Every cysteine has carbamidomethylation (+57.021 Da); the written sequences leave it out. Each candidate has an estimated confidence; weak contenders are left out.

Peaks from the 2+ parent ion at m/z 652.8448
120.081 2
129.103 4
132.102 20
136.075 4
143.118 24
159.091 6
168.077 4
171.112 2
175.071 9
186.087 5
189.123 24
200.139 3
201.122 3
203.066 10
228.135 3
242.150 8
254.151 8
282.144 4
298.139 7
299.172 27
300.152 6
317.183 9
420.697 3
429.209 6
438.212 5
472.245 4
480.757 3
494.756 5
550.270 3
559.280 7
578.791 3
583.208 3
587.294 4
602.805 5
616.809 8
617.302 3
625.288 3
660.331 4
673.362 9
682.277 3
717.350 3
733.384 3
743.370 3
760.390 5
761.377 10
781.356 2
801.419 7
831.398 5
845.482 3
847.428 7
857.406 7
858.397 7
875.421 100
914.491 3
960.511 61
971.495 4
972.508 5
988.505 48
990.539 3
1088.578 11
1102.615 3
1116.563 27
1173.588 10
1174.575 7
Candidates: {"DSLSRTTNIQGI": "high"}
Formula: C53H93N17O21 | Calculated monoisotopic mass: 1303.6732 Da | Precursor mass error: +1.4 ppm | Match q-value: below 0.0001
Marked peaks:
* 875.421 = b_8
* 960.511 = a_9
* 988.505 = b_9
* 299.172 = y_3-H2O
* 1116.563 = b_10
* 189.123 = y_2
* 132.102 = y_1
* 761.377 = b_7
* 1173.588 = b_11
* 203.066 = b_2
* 317.183 = y_3
* 175.071 = a_2
* 242.150 = internal IQ
* 858.397 = b_8-NH3
* 857.406 = b_8-H2O
* 298.139 = b_3-H2O
* 559.280 = b_5
* 847.428 = a_8
* 300.152 = y_3-NH3
* 429.209 = b_8-H2O^2+
* 438.212 = b_8^2+
* 186.087 = internal QG
* 494.756 = b_9^2+
* 972.508 = y_9-NH3
* 660.331 = b_6
* 587.294 = b_11^2+
* 733.384 = a_7
* 200.139 = internal NI-CO
* 550.270 = b_10-NH3^2+
* 1102.615 = y_10
* 201.122 = internal SL
* 743.370 = b_7-H2O
* 228.135 = internal NI
* 171.112 = y_2-H2O

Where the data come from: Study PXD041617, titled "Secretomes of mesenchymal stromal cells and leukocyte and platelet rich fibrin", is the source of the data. Sampled organism(s): Homo sapiens. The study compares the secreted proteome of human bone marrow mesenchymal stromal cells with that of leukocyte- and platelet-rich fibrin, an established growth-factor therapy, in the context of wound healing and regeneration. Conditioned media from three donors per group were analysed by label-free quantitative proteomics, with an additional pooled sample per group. Sample details: material: L-PRF conditioned medium; extract: conditioned medium, 3 kDa ultrafiltration. The protease here was trypsin. Instrument used: LTQ Orbitrap Elite. Fragmentation used: HCD.